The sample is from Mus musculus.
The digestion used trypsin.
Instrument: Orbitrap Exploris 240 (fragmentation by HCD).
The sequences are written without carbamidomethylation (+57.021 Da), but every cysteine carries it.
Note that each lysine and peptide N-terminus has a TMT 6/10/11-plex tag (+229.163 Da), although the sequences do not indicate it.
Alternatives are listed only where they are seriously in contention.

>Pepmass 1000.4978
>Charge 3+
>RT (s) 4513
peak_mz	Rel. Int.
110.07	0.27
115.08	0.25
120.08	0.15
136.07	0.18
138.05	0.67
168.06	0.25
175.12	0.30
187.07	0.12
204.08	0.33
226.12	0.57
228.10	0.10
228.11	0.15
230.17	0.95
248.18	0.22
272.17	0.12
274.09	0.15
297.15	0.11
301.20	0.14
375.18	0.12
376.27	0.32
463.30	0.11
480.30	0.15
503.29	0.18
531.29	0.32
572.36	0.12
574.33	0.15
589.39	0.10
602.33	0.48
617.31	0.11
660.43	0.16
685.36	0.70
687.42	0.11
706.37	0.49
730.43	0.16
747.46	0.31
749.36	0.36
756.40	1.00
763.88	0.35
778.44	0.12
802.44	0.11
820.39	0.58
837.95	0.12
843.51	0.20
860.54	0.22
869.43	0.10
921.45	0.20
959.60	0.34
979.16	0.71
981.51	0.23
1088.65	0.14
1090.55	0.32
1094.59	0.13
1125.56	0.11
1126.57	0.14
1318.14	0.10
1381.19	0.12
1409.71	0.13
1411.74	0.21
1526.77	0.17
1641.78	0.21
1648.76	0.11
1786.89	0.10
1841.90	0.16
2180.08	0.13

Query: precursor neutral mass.
Result 2998.472 Da; calc: (m/z − 1.00728) × 3.

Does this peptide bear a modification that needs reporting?
Yes - oxidation on M5 and deamidation on N13.

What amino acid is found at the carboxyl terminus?
Arginine (R).

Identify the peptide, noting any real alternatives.
ATEAM(ox)APQLSLDN(deam)CYEVLSAGKR, secure

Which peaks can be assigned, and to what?
136.07  imm Y
175.12  y(1)
226.12  PQ internal
230.17  tag ion
297.15  APQ internal
301.20  b(1)
480.30  y(7)++
503.29  a(3)
531.29  b(3)
572.36  y(3)-NH3
574.33  a(4)
589.39  y(3)
602.33  b(4)
660.43  y(4)
685.36  b(5)-CH4SO
706.37  y(10)++
730.43  y(5)-NH3
747.46  y(5)
749.36  b(5)
756.40  b(6)-CH4SO
763.88  y(11)++
820.39  b(6)
843.51  y(6)-NH3
860.54  y(6)
921.45  y(14)++
959.60  y(7)
979.16  precursor-CH4SO+++
981.51  b(8)-CH4SO
1088.65  y(8)
1090.55  y(17)++
1094.59  b(9)-CH4SO
1411.74  y(10)
1526.77  y(11)
1641.78  y(12)
1841.90  y(14)
2180.08  y(17)